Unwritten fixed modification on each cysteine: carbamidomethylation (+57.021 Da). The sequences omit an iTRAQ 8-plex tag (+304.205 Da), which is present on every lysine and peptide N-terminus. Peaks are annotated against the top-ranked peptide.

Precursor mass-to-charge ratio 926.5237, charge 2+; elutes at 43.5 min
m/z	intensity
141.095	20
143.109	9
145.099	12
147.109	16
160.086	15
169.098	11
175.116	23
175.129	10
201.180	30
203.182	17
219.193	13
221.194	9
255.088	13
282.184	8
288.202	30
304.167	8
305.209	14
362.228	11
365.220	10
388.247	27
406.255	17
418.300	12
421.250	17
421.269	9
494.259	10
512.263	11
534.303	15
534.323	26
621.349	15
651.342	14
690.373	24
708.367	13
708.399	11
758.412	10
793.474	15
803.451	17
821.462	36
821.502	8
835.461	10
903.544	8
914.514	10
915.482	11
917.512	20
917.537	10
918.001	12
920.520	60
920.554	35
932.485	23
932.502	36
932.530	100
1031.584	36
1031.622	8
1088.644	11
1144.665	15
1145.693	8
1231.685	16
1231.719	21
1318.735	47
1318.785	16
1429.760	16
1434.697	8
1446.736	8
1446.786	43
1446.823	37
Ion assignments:
mz,ion
169.10,int PA
175.12,y1
305.21,tag ion
406.26,b1
421.25,y3
534.32,b2
621.35,b3
651.34,y5
690.37,b4-18
708.37,b4
803.45,b5-18
821.46,b5
835.46,y7
914.51,y8-18
915.48,y8-17
917.51,prec-18(2+)
918.00,prec-17(2+)
920.52,b6
932.53,y8
1031.58,y9
1088.64,b8
1144.67,y10
1231.72,y11
1318.74,y12
1429.76,y13-17
1446.79,y13
Sequence: TQSSLVPALTEFVR
Certainty: very high
Other possibilities: nothing close
Mods: only the fixed ones
Elemental formula: C76[13C]7H138N21[15N]O25
Matched intensity: 53%
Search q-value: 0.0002
Protein match: Protein CutA (Cuta, Q9CQ89)
Order not fixed by the main ion series: T10-E11, F12-V13

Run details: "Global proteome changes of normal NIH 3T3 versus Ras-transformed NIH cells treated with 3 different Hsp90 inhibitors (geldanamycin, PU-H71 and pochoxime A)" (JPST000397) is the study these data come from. Taxon: Mus musculus. Recorded for this sample: material: cultured fibroblast cells; time: 24 h treatment; medium: DMEM with 10% fetal bovine serum; mixed in run: normal NIH-3T3 and Ras-transformed NIH-3T3 cells treated with vehicle (DMSO), geldanamycin, PU-H71 or pochoxime A. Proteolysis: trypsin. Spectrometer: TripleTOF 5600.